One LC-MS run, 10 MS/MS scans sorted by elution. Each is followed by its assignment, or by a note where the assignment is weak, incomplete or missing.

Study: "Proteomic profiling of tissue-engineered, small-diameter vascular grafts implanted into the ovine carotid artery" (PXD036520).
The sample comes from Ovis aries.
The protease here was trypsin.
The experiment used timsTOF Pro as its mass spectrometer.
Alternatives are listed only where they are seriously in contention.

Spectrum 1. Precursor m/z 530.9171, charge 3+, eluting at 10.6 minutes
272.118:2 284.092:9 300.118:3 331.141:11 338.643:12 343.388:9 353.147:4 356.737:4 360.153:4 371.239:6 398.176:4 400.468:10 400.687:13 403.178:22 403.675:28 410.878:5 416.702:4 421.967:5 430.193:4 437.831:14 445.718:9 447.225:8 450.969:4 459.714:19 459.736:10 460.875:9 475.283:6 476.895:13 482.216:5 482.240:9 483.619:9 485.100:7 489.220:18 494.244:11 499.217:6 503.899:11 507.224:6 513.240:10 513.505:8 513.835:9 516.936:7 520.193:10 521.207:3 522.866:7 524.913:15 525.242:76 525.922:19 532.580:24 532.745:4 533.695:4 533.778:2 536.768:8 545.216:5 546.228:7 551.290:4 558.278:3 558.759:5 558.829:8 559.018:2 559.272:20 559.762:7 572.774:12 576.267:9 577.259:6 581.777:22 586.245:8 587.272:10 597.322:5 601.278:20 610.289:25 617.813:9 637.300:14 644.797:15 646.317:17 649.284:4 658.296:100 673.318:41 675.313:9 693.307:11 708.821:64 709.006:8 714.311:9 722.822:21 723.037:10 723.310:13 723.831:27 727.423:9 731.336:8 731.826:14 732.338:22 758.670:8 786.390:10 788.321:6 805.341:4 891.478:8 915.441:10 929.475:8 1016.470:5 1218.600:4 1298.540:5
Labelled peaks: 447.225 [y4], 576.267 [y5], 673.318 [y6], 786.390 [y7], 915.441 [y8], 617.813 [y10²⁺], 646.317 [y11²⁺], 300.118 [b2], 520.193 [b4], 805.341 [b6], 403.178 [b6²⁺], 459.714 [b7²⁺], 572.774 [b9²⁺], 601.278 [b10²⁺], 658.296 [b11²⁺], 722.822 [b12²⁺], 430.193 [y4-NH3], 637.300 [y11-H2O²⁺], 788.321 [b6-NH3], 1298.540 [b11-NH3], 649.284 [b11-H2O²⁺], 714.311 [b12-NH3²⁺], 272.118 [a2], 524.913 [precursor-H2O³⁺], 525.242 [precursor-NH3³⁺]
Proposed peptide: C(pyrocam)RGYREIPEGNEK 75% or something else 25%

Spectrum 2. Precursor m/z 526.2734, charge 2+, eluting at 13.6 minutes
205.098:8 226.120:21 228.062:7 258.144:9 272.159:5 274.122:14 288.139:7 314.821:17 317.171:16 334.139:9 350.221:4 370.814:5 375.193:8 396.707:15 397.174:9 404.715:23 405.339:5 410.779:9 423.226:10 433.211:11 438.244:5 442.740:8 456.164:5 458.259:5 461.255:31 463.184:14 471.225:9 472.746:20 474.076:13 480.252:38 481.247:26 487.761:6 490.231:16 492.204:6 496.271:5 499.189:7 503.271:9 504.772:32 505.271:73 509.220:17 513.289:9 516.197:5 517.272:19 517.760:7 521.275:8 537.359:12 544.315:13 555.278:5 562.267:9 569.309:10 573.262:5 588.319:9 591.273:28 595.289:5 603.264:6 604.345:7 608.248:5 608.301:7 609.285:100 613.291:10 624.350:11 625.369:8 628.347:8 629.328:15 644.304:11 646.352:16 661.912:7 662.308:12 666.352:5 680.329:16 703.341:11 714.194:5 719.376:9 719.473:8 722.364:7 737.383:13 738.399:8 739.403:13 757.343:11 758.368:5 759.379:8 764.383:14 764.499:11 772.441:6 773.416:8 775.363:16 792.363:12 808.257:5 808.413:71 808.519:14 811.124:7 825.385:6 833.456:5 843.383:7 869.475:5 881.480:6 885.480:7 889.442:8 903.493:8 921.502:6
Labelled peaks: 423.226 [y3], 480.252 [y4], 609.285 [y5], 737.383 [y6], 808.413 [y7], 404.715 [y7²⁺], 921.502 [y8], 461.255 [y8²⁺], 629.328 [b6], 258.144 [y2-H2O], 591.273 [y5-H2O], 719.376 [y6-H2O], 903.493 [y8-H2O], 226.120 [b2-H2O], 555.278 [b5-NH3], 758.368 [b7-H2O], 759.379 [b7-NH3], 517.272 [precursor-H2O²⁺], 517.760 [precursor-NH3²⁺], 334.139 [internal EGF], 463.184 [internal EGFE]
Proposed peptide: (carb)-SIAKEGFEK 90%
Residues the ladder does not order: F7-K9

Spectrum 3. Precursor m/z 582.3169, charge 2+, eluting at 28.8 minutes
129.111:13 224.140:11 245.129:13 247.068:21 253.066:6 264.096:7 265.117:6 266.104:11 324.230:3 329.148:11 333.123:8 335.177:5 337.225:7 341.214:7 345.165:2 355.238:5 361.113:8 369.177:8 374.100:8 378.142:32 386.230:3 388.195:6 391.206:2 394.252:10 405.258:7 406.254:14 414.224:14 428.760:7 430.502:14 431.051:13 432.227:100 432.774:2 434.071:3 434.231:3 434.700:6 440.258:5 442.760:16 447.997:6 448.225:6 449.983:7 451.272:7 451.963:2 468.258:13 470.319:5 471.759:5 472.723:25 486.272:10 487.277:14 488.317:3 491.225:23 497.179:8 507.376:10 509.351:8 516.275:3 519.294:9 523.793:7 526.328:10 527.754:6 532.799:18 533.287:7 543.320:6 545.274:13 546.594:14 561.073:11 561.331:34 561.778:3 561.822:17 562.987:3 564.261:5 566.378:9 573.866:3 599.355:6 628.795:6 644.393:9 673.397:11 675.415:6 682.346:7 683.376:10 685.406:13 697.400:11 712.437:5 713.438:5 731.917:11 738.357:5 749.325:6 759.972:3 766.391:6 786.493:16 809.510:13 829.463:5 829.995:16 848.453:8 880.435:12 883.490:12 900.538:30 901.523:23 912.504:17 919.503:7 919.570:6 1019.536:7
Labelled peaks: 335.177 [y3], 432.227 [y4], 673.397 [y6], 786.493 [y7], 900.538 [y8], 264.096 [b2], 378.142 [b3], 491.225 [b4], 829.463 [b7], 523.793 [y9-NH3²⁺], 361.113 [b3-NH3]
Proposed peptide: (carb)-GYNLLKPMGK 85% or something else 15%
Residues the ladder does not order: G1-Y2, L5-K6, M8-K10

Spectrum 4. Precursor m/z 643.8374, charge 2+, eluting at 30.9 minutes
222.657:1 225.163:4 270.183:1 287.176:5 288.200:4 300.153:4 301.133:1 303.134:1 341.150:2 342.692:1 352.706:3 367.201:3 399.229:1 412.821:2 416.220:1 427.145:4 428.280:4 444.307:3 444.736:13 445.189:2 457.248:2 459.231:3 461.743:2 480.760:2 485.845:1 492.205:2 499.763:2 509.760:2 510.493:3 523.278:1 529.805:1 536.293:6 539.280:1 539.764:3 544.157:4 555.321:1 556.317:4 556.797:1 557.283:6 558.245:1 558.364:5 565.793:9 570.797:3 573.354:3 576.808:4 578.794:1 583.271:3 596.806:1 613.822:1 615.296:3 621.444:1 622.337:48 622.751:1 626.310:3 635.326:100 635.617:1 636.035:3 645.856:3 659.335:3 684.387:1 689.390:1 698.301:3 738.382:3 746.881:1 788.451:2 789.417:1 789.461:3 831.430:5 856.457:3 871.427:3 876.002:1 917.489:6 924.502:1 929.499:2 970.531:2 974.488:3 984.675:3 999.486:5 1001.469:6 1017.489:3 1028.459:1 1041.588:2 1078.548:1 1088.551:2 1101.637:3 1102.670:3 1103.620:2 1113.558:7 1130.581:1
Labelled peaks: 288.200 [y2], 444.307 [y3], 573.354 [y4], 831.430 [y6], 416.220 [y6²⁺], 444.736 [y7²⁺], 1017.489 [y8], 1130.581 [y9], 565.793 [y9²⁺], 270.183 [b2], 399.229 [b3], 999.486 [b8], 556.317 [y4-NH3], 684.387 [y5-H2O], 342.692 [y5-H2O²⁺], 871.427 [y7-NH3], 1113.558 [y9-NH3], 556.797 [y9-H2O²⁺], 557.283 [y9-NH3²⁺], 635.326 [precursor-NH3²⁺]
Proposed peptide: (carb)-LLEGEEERLR 90%
Residues the ladder does not order: L9-R10

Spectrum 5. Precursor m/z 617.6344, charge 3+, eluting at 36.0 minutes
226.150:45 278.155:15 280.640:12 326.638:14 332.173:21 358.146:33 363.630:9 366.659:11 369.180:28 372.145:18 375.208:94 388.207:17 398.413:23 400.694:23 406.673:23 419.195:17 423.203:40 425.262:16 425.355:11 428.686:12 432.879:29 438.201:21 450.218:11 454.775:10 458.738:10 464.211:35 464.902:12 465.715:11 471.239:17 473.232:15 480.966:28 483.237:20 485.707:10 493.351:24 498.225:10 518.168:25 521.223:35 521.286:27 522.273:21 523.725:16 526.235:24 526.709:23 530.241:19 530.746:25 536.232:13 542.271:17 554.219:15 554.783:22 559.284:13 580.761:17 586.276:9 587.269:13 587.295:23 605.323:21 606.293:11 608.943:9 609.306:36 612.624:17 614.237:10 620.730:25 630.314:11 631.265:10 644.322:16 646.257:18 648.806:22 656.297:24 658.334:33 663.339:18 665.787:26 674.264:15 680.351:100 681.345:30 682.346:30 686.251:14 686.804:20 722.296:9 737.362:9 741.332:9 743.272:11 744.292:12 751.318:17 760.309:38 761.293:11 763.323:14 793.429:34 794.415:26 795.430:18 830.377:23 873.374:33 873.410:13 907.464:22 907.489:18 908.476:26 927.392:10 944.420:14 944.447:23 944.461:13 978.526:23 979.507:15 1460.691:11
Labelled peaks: 278.155 [y2], 375.208 [y3], 522.273 [y4], 609.306 [y5], 680.351 [y6], 793.429 [y7], 907.464 [y8], 978.526 [y9], 760.309 [b7], 873.374 [b8], 944.420 [b9], 586.276 [b11²⁺], 388.207 [y7-H2O²⁺], 681.345 [y13-H2O²⁺], 526.235 [b5-NH3], 686.251 [b6-NH3], 743.272 [b7-NH3], 372.145 [b7-NH3²⁺], 428.686 [b8-NH3²⁺], 927.392 [b9-NH3], 464.211 [b9-NH3²⁺], 521.223 [b10-NH3²⁺], 656.297 [b13-H2O²⁺]
Proposed peptide: NKN(deam)NAC(cam)GIANLASFPKM 35% or NKNN(deam)AC(cam)GIANLASFPKM 30% or N(deam)KNNAC(cam)GIANLASFPKM 25%
Localization is not certain.

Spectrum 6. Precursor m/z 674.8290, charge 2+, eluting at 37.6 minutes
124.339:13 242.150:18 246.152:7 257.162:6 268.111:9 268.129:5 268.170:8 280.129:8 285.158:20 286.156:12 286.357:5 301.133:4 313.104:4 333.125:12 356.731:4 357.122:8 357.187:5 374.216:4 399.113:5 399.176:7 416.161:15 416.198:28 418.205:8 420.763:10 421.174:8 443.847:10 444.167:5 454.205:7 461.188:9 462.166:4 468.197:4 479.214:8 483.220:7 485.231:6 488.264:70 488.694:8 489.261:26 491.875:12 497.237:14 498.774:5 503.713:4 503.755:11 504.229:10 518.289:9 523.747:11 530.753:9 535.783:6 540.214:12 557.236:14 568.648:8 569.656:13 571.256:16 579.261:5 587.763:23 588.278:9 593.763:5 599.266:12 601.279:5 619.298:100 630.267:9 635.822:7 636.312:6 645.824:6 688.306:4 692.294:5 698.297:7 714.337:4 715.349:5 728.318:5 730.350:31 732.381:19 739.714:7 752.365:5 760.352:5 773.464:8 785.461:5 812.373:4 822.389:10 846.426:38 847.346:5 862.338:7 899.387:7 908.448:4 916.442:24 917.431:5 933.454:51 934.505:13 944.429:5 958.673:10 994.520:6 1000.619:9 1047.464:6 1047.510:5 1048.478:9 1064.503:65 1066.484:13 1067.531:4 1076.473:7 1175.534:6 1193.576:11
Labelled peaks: 246.152 [y2], 374.216 [y3], 488.264 [y4], 619.298 [y5], 732.381 [y6], 846.426 [y7], 933.454 [y8], 1064.503 [y9], 285.158 [b2], 416.198 [b3], 730.350 [b6], 357.187 [y3-NH3], 715.349 [y6-NH3], 916.442 [y8-NH3], 1047.464 [y9-NH3], 523.747 [y9-H2O²⁺], 1175.534 [y10-NH3], 588.278 [y10-NH3²⁺], 268.129 [b2-NH3], 399.176 [b3-NH3], 599.266 [b5-H2O], 257.162 [a2], 333.125 [internal MSN]
Proposed peptide: (carb)-IQMSNLMNQAR 90%
Residues the ladder does not order: I1-Q2, A10-R11

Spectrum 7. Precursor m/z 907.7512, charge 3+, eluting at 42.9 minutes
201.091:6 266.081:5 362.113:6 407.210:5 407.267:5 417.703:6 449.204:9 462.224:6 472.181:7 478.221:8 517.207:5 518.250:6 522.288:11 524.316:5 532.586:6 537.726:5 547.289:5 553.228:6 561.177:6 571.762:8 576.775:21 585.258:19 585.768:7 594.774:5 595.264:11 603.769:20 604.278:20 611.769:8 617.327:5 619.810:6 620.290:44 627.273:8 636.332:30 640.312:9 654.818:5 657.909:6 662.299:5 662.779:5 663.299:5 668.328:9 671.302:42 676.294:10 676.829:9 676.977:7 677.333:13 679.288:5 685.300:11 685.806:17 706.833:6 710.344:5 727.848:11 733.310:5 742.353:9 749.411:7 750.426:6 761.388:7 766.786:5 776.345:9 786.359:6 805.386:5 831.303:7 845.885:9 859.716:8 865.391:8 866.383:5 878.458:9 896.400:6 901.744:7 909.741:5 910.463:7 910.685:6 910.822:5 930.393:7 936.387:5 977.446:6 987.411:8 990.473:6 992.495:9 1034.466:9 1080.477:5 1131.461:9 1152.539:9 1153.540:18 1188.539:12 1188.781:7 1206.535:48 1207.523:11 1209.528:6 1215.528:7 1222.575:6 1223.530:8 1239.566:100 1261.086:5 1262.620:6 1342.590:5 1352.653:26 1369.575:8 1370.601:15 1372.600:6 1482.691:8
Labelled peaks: 407.267 [y3], 522.288 [y4], 636.332 [y5], 749.411 [y6], 878.458 [y7], 992.495 [y8], 1152.539 [y9], 576.775 [y9²⁺], 1239.566 [y10], 620.290 [y10²⁺], 1352.653 [y11], 676.829 [y11²⁺], 930.393 [y16²⁺], 1261.086 [y22²⁺], 201.091 [b2], 547.289 [b5], 761.388 [b7], 977.446 [b9], 1034.466 [b10], 1206.535 [b12], 603.769 [b12²⁺], 1369.575 [b13], 685.300 [b13²⁺], 1482.691 [b14], 611.769 [y10-NH3²⁺], 668.328 [y11-NH3²⁺], 1188.539 [b12-H2O], 595.264 [b12-NH3²⁺], 676.294 [b13-H2O²⁺], 776.345 [b15-H2O²⁺], 901.744 [precursor-H2O³⁺], 362.113 [internal SC(cam)N], 449.204 [internal N(deam)GYI], 517.207 [internal C(cam)NEL], 677.333 [y11²⁺ iso1], 685.806 [b13²⁺ iso1]
Proposed peptide: EAFAKVDTDGN(deam)GYISC(cam)NELNDLFK 90%
Residues the ladder does not order: E1-A2, F3-K5, V6-D7, N11-G12, L22-K24

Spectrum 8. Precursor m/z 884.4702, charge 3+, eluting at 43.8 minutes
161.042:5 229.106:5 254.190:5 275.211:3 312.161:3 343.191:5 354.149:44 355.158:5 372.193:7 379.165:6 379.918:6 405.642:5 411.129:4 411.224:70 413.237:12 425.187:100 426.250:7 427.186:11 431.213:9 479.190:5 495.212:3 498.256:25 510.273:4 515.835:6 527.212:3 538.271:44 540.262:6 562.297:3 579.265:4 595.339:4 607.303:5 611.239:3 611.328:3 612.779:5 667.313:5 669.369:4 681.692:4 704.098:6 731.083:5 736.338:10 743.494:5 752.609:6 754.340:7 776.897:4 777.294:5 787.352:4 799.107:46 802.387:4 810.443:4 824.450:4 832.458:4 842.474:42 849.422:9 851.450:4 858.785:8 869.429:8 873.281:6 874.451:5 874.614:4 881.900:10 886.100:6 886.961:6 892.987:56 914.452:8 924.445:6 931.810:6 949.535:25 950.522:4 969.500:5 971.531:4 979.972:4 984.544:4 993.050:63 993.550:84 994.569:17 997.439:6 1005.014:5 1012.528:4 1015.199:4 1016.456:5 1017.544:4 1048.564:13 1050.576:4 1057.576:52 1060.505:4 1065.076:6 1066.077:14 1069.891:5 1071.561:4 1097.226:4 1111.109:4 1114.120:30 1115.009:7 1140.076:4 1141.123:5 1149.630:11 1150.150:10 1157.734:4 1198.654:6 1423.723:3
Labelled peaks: 275.211 [y2], 743.494 [y6], 1157.734 [y10], 842.474 [y15²⁺], 892.987 [y16²⁺], 949.535 [y17²⁺], 993.050 [y18²⁺], 1057.576 [y19²⁺], 1114.120 [y20²⁺], 1149.630 [y21²⁺], 799.107 [y22³⁺], 354.149 [b3], 425.187 [b4], 538.271 [b5], 667.313 [b6], 754.340 [b7], 984.544 [y18-NH3²⁺], 1048.564 [y19-H2O²⁺], 1141.123 [y21-NH3²⁺], 736.338 [b7-H2O], 849.422 [b8-H2O], 510.273 [a5], 411.224 [internal PALE], 413.237 [internal GIEI], 431.213 [internal ESIT], 498.256 [internal PALES], 527.212 [internal PANED], 993.550 [y18²⁺ iso1]
Proposed peptide: C(pyrocam)IPALESITPANEDQKTGIEIIKK 40% or something else 60%

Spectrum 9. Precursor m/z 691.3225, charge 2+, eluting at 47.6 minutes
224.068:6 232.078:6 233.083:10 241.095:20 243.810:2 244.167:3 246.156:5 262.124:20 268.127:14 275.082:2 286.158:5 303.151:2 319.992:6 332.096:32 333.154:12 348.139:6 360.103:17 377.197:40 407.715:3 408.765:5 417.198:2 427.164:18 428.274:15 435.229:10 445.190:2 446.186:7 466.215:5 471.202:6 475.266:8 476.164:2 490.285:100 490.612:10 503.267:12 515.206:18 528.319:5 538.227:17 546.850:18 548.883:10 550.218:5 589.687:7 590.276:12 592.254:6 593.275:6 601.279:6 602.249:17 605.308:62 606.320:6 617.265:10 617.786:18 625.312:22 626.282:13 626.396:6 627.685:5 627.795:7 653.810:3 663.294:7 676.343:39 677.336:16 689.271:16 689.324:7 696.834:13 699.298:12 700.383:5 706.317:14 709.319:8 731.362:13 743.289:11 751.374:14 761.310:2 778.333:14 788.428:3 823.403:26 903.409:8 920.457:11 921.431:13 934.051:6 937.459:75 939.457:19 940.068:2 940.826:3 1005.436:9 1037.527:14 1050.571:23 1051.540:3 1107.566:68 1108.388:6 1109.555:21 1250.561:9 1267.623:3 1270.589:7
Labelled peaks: 246.156 [y2], 377.197 [y3], 490.285 [y4], 605.308 [y5], 676.343 [y6], 823.403 [y7], 937.459 [y8], 1107.566 [y10], 275.082 [b2], 332.096 [b3], 445.190 [b4], 1005.436 [b9], 1250.561 [y11-NH3], 689.271 [b6-NH3], 333.154 [internal NFA]
Proposed peptide: (carb)-AC(cam)GLNFADLMAR 85% or something else 15%
Residues the ladder does not order: A1-C2, A11-R12

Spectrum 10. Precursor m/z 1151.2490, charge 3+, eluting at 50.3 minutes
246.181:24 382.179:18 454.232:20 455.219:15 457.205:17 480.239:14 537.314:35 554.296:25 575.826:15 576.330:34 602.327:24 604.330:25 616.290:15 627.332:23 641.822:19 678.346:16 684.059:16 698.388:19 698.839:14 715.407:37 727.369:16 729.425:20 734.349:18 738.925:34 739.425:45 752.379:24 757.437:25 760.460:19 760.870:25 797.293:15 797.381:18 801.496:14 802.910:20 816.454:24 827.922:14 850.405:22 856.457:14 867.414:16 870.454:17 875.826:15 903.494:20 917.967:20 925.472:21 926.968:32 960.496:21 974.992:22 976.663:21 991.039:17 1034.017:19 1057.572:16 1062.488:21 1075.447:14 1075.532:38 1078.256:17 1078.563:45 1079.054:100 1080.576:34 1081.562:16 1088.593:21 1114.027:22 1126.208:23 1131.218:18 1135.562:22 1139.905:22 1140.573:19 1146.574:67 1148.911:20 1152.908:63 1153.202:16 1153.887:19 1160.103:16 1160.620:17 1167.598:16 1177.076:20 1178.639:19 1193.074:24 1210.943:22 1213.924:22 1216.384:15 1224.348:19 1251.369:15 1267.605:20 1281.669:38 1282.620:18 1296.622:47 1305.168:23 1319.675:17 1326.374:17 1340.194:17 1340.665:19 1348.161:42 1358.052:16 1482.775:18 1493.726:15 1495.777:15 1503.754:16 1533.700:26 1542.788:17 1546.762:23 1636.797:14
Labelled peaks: 246.181 [y2], 602.327 [y5], 715.407 [y6], 816.454 [y7], 903.494 [y8], 960.496 [y9], 1075.532 [y10], 1146.574 [y11], 1503.754 [y13], 752.379 [y13²⁺], 1078.563 [y20²⁺], 1160.103 [y21²⁺], 1348.161 [y24²⁺], 757.437 [b7], 1296.622 [b11], 1636.797 [b15], 1546.762 [b28²⁺], 698.388 [y6-NH3], 1282.620 [y23-NH3²⁺], 739.425 [b7-H2O], 554.296 [internal PGSVNV]
Proposed peptide: ATVVC(cam)LINDFYPGSVNVVWK(carb)ADGSTINQNVK 40% or something else 60%